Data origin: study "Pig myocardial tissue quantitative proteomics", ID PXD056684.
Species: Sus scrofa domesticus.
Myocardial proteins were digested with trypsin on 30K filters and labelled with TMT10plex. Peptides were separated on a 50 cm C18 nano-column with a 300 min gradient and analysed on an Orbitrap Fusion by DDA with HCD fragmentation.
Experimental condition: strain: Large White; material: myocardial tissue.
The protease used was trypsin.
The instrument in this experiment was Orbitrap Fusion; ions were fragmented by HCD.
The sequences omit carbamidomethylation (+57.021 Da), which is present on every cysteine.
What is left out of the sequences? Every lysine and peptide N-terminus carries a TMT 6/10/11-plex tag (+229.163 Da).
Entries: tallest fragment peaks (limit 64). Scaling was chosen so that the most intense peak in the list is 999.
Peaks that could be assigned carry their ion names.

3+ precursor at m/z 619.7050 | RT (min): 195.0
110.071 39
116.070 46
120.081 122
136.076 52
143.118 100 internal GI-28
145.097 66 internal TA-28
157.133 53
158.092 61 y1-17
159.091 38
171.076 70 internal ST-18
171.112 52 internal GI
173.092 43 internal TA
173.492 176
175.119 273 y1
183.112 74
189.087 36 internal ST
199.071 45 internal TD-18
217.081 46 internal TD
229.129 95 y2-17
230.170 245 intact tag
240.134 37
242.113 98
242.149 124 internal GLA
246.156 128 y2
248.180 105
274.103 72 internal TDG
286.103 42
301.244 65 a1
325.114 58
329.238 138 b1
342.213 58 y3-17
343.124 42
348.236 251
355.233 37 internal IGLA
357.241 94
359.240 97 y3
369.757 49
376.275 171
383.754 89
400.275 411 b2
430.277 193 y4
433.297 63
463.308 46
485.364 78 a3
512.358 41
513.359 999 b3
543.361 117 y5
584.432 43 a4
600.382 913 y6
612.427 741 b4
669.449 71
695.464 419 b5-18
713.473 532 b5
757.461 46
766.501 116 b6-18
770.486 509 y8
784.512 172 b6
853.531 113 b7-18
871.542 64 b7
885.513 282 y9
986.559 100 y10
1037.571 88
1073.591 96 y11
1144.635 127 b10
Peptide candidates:
#1 VALVTASTDGIGLAIAR (0.99)
Modified residues: only the fixed ones
Chemical formula: C79[13C]4H146N21[15N]O25
Calculated monoisotopic mass: 1856.0934 Da
Mass error: -0.1 ppm
Share of listed intensity explained: 80%
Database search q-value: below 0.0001
Stretches of unproven order: none